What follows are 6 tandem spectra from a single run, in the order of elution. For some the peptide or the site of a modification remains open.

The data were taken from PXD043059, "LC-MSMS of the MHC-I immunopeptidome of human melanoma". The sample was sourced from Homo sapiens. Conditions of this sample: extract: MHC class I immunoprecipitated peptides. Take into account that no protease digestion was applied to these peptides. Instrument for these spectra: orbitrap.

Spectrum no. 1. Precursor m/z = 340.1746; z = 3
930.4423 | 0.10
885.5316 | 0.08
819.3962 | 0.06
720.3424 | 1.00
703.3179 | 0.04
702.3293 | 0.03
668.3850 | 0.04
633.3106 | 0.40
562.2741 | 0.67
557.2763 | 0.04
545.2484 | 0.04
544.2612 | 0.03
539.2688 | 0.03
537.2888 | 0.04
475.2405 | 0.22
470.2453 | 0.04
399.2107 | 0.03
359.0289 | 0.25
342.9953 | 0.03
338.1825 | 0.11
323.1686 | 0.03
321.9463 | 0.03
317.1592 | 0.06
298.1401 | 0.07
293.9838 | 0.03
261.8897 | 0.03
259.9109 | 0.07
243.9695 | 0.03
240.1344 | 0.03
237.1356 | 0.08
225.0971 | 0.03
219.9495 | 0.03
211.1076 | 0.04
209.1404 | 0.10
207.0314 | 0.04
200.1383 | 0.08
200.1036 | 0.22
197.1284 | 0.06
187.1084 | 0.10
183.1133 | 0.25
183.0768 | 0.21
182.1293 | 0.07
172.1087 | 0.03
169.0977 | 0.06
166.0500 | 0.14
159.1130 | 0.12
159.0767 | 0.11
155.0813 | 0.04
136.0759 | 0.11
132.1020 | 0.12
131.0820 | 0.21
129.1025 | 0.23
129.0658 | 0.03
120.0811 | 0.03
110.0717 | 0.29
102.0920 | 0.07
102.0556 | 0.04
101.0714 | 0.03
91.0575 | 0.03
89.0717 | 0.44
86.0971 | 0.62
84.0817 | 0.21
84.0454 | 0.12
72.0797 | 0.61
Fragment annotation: none made
Call: no confident match

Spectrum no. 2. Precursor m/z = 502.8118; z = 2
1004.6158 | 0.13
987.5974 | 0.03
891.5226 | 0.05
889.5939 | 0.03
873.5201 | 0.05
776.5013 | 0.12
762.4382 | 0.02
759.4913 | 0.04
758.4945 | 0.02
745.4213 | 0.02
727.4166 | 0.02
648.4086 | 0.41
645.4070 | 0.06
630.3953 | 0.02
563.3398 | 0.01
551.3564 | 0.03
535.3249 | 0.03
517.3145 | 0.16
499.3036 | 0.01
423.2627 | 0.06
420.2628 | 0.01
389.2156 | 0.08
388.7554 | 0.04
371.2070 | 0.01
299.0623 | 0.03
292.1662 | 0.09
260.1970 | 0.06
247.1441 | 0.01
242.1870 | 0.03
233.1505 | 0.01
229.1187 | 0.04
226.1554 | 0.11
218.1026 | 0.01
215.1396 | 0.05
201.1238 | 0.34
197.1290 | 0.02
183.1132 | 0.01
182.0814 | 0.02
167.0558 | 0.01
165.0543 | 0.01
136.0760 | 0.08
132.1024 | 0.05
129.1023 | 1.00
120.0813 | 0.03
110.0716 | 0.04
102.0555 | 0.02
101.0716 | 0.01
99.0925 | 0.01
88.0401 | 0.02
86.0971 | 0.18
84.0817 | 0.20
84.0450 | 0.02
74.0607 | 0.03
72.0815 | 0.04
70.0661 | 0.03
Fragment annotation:
ion	m/z
y1+	132.1024
y2+	260.1970
y3+	423.2627
y4+	551.3564
y5+	648.4086
y6+	776.5013
y6++	388.7554
y7+	889.5939
b2+	229.1187
b6+	745.4213
b7+	873.5201
y2-H2O+	242.1870
b6-H2O+	727.4166
a1+	88.0401
a2+	201.1238
prec+	1004.6158
int(PKY)	389.2156
int(KYK)	420.2628
int(KPKY)	517.3145
Imm-P	70.0661
Imm-K-NH3	84.0817
Imm-L/I	86.0971
Imm-Y	136.0760
Call: DIKPKYKL
ID confidence: confident, 99%

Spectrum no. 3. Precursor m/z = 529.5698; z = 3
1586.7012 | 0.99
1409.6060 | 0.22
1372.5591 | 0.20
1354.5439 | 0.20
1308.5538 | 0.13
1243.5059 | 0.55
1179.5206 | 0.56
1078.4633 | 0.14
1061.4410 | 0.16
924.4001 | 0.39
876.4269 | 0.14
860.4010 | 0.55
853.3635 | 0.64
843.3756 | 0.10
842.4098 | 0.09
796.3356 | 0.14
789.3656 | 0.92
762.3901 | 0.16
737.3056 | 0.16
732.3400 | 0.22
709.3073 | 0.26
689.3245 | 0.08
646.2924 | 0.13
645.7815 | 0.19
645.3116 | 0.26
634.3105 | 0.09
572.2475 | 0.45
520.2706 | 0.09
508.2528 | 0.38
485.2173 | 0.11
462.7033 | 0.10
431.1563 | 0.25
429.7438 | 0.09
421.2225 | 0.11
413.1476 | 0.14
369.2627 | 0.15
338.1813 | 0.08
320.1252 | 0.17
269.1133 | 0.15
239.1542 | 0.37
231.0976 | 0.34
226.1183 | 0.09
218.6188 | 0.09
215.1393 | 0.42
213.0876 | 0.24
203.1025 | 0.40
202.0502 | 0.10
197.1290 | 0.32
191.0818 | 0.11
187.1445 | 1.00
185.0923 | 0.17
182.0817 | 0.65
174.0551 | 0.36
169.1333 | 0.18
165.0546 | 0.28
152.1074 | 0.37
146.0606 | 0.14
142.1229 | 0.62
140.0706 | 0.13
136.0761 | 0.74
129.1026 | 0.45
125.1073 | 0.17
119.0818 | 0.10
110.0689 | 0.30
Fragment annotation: none made
Call: no confident match

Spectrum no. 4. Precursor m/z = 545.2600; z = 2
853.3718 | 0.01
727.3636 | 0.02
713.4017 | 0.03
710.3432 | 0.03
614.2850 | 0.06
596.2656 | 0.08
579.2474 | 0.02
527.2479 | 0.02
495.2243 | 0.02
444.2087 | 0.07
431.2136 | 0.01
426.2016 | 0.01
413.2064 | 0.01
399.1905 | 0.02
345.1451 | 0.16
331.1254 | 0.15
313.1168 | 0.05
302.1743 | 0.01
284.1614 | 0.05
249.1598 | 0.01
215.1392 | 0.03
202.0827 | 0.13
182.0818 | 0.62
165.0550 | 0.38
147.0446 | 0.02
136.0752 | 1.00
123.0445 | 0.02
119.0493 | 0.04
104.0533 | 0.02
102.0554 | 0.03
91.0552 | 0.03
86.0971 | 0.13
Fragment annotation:
ion	m/z
y1+	182.0818
y2+	345.1451
b2+	202.0827
b3+	331.1254
b4+	444.2087
b3-H2O+	313.1168
b4-H2O+	426.2016
b5-H2O+	527.2479
b6-H2O+	614.2850
b7-H2O+	727.3636
int(IT)	215.1392
int(ITS-H2O)	284.1614
int(ITS)	302.1743
int(SEIT)	431.2136
Imm-L/I	86.0971
Imm-E	102.0554
Imm-Y	136.0752
Call: NSEITSLYY
ID confidence: probable, 95%

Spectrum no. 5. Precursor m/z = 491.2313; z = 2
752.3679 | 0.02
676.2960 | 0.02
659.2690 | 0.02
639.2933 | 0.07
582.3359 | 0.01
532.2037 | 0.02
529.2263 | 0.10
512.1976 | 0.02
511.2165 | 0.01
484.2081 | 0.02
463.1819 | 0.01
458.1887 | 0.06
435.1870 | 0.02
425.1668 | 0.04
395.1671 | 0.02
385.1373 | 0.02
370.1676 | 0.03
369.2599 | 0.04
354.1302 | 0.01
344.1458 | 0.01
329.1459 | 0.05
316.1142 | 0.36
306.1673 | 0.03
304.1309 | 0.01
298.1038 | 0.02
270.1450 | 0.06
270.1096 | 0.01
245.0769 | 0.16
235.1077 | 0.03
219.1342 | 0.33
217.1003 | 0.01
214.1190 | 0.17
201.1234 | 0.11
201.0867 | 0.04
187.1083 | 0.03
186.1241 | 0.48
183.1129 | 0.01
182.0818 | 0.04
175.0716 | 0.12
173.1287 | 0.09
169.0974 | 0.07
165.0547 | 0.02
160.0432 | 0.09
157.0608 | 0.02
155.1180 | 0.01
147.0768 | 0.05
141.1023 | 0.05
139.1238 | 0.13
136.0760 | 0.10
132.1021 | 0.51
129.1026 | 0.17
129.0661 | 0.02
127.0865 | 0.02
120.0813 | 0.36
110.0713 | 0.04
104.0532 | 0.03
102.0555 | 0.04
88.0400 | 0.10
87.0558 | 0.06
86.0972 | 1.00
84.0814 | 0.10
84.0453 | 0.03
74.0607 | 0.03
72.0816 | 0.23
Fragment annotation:
ion	m/z
y1+	132.1021
y2+	219.1342
y3+	306.1673
b2+	214.1190
b3+	329.1459
b4+	458.1887
b5+	529.2263
b6+	676.2960
y2-H2O+	201.1234
b5-H2O+	511.2165
b5-NH3+	512.1976
b6-NH3+	659.2690
a1+	87.0558
a2+	186.1241
int(SS-CO)	147.0768
int(SS-H2O)	157.0608
int(SS)	175.0716
int(EA)	201.0867
int(FS)	235.1077
int(DE)	245.0769
int(DEA-H2O)	298.1038
int(DEA)	316.1142
int(VDE)	344.1458
int(EAFS)	435.1870
int(DEAF)	463.1819
Imm-V	72.0816
Imm-E-H2O	84.0453
Imm-L/I	86.0972
Imm-D	88.0400
Imm-E	102.0555
Imm-F	120.0813
Call: NVDEAFSSL
ID confidence: probable, 95%

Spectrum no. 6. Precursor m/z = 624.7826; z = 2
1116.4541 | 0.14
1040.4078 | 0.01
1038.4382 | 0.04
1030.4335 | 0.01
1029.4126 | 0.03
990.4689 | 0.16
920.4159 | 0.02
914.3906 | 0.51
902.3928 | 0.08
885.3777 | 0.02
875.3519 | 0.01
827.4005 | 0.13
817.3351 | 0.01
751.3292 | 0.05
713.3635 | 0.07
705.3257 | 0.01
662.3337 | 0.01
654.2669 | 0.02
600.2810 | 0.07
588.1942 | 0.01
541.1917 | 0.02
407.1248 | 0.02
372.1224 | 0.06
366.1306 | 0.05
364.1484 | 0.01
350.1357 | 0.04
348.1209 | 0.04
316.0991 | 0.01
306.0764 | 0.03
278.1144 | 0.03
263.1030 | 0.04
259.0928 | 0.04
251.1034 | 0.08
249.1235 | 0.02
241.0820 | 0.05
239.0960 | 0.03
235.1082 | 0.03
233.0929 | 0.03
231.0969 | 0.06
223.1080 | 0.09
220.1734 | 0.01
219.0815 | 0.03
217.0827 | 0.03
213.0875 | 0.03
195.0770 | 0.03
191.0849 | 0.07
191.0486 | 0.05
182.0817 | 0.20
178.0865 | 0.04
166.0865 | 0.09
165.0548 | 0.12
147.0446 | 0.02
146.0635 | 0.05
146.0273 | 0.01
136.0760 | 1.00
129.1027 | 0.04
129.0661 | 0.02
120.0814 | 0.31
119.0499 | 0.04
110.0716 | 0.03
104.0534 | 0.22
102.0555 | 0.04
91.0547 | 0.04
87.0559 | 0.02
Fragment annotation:
ion	m/z
y1+	166.0865
y4+	600.2810
y5+	713.3635
y6+	827.4005
y7+	990.4689
b2+	259.0928
b7+	920.4159
b2-H2O+	241.0820
a1+	102.0555
a2+	231.0969
int(YN)	278.1144
Imm-N	87.0559
Imm-F	120.0814
Imm-Y	136.0760
Call: EEYNLRDYF
ID confidence: confident, 98%